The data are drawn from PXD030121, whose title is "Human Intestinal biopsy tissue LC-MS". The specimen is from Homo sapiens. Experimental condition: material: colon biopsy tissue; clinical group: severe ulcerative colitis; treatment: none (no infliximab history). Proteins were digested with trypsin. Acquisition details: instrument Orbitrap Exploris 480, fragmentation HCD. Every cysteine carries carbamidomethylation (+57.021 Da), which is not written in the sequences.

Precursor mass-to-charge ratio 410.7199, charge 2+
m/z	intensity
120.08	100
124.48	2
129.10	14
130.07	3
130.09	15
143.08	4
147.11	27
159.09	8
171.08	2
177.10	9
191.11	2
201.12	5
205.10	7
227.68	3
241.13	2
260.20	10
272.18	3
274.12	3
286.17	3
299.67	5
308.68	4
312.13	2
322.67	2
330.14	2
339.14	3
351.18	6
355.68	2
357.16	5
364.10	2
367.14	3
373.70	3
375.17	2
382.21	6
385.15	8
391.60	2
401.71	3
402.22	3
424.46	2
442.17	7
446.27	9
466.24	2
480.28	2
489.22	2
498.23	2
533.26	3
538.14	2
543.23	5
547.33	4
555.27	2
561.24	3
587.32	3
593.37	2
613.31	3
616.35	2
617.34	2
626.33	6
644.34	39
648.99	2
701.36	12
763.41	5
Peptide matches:
1. GFS(-h2o)TWLK - high
Theoretical neutral mass: 819.4279 Da; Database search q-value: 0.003; Species: Homo sapiens; Precursor neutral mass: 819.425 Da; Residues whose order the peaks leave open: none
Peak identities: 147.11 is y1 | 260.20 is y2 | 446.27 is y3 | 547.33 is y4 | 616.35 is y5 | 308.68 is y5++ | 763.41 is y6 | 382.21 is y6++ | 205.10 is b2 | 274.12 is b3 | 375.17 is b4 | 561.24 is b5 | 129.10 is y1-H2O | 130.09 is y1-NH3 | 299.67 is y5-H2O++ | 373.70 is y6-NH3++ | 357.16 is b4-H2O | 543.23 is b5-H2O | 177.10 is a2 | 401.71 is precursor-H2O++ | 143.08 is internal-S(-h2o)T-CO | 171.08 is internal-S(-h2o)T | 120.08 is imm. F | 159.09 is imm. W